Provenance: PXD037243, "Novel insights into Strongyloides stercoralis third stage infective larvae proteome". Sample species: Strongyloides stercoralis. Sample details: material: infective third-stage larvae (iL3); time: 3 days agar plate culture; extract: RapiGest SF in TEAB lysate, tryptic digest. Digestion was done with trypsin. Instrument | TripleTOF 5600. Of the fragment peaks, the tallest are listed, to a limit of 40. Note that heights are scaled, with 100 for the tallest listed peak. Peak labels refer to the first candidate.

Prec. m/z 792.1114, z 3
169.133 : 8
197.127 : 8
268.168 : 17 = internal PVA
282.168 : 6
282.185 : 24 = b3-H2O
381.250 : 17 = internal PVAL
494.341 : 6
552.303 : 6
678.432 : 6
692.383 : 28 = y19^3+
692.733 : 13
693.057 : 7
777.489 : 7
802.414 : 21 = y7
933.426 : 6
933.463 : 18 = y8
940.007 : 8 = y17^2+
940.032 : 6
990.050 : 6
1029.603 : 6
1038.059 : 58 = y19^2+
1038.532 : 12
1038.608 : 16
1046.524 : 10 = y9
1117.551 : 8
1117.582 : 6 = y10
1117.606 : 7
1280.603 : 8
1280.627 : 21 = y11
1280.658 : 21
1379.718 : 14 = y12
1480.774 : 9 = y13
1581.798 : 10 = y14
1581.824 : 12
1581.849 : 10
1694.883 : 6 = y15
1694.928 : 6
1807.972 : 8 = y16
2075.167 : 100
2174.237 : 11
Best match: LSVPVALLTTVYALMSYGGYKK
Reliability: 0.99
Close rivals: nothing close
Modifications: none
Explained intensity: 48%
Bonds covered: 12 of 21
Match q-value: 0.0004
Protein match: DUF998 domain-containing protein (A0A0K0DYX3)
Position in protein: 144-165
Taxon: Strongyloides stercoralis
Residues whose order the peaks leave open: L1-V3, P4-V5, S16-K22